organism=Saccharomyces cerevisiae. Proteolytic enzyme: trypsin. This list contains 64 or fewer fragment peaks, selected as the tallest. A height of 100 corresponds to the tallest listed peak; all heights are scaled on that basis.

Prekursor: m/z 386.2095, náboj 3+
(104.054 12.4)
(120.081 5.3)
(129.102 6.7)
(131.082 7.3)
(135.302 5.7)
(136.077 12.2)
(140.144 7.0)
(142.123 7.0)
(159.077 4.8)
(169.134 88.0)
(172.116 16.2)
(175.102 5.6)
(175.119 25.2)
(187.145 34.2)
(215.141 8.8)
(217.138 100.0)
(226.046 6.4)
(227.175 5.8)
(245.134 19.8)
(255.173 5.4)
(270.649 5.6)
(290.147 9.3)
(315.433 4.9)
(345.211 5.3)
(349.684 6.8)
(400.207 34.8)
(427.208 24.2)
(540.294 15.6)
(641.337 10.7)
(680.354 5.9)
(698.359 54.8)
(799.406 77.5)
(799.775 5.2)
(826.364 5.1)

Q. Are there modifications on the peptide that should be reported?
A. No.

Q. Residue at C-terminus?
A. The residue is arginine (R).

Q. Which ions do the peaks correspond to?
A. 175.119 [y1], 290.147 [y2], 427.208 [y3], 540.294 [y4], 270.649 [y4++], 641.337 [y5], 698.359 [y6], 349.684 [y6++], 799.406 [y7], 400.207 [y7++], 245.134 [b2], 680.354 [y6-H2O], 217.138 [a2], 131.082 [internal TG-CO], 159.077 [internal TG], 187.145 [internal IT-CO], 215.141 [internal IT], 104.054 [Imm-M]

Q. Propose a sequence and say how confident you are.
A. LMITGTIHDR
Confidence in the match: 99%
Alternative assignments: none close

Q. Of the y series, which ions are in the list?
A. y1, y2, y3, y4, y5, y6 and y7.